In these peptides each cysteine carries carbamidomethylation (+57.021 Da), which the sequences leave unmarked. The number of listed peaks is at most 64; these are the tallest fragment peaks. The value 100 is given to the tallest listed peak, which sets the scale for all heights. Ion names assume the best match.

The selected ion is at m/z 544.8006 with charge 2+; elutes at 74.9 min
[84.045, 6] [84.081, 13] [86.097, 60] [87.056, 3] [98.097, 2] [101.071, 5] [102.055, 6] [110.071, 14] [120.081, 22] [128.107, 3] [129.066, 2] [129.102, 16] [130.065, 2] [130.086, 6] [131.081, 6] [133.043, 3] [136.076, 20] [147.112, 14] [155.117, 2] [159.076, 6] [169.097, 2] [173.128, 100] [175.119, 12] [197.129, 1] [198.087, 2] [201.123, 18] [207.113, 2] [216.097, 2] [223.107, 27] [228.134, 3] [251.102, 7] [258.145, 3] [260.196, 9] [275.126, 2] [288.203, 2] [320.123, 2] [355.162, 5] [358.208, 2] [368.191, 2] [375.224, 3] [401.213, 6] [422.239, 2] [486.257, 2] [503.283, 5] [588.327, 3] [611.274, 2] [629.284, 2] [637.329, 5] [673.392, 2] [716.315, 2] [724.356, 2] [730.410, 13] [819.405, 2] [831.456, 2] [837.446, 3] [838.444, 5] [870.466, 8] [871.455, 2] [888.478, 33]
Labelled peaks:
84.045: Imm-Q-NH3
84.081: Imm-K-NH3
86.097: Imm-L/I
101.071: Imm-Q
129.102: y1-H2O
130.086: y1-NH3
131.081: GT-CO internal
147.112: y1
159.076: GT internal
173.128: a2
198.087: GTG-H2O internal
201.123: b2
216.097: GTG internal
228.134: GGI internal
258.145: b3
260.196: y2
375.224: y3
486.257: y4-NH3
503.283: y4
673.392: y6
730.410: y7
831.456: y8
870.466: y9-H2O
871.455: y9-NH3
888.478: y9
Possible identities:
1. SIGTGGIQDLK - firm, 99%
Modifications: none | Mass error: -0.6 ppm | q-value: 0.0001 | Protein: Exocyst complex component 5 (Exoc5, Q3TPX4) | Residues: 378-388

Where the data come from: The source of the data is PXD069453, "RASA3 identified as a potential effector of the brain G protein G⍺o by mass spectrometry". The sample analysed here came from Mus musculus. Recorded for this sample: material: whole brain lysate immunoprecipitate; treatment: control IgG IP; extract: gel plug in-gel tryptic digest. Digestion was done with trypsin. Instrument | Q Exactive Plus.